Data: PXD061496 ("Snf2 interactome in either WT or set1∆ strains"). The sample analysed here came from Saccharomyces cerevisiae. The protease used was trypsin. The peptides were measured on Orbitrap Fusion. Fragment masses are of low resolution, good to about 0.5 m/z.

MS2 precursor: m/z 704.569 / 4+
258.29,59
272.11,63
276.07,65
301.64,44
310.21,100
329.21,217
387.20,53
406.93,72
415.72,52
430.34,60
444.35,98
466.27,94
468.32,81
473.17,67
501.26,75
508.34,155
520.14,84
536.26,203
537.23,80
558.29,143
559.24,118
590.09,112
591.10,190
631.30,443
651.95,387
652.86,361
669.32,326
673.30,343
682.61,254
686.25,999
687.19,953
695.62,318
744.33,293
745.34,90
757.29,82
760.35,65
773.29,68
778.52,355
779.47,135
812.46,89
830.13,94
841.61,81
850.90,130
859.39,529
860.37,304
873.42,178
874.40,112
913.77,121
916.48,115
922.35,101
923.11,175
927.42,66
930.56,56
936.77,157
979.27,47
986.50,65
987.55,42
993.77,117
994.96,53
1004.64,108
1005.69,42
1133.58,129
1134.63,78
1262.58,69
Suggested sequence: E(cam)DKSEAIDGNGEIKGENIDADNDGPR
Posterior probability: 0.20
Runners-up: EDKSE(cam)AIDGNGEIKGENIDADNDGPR, 0.20; ED(cam)KSEAIDGNGEIKGENIDADNDGPR, 0.10; EDKSEAIDGNGE(cam)IKGENIDADNDGPR, 0.05
Neutral mass: 2814.247 Da
Labelled peaks under the best match:
272.11  y2+
329.21  y3+
444.35  y4+
558.29  y5+
673.30  y6+
744.33  y7+
859.39  y8+
757.29  y14++
993.77  y19++
415.72  b7++
473.17  b8++
651.95  b12++
922.35  b17++
979.27  b18++
841.61  y16-H2O++
812.46  b7-H2O+
745.34  y7+ isotope
860.37  y8+ isotope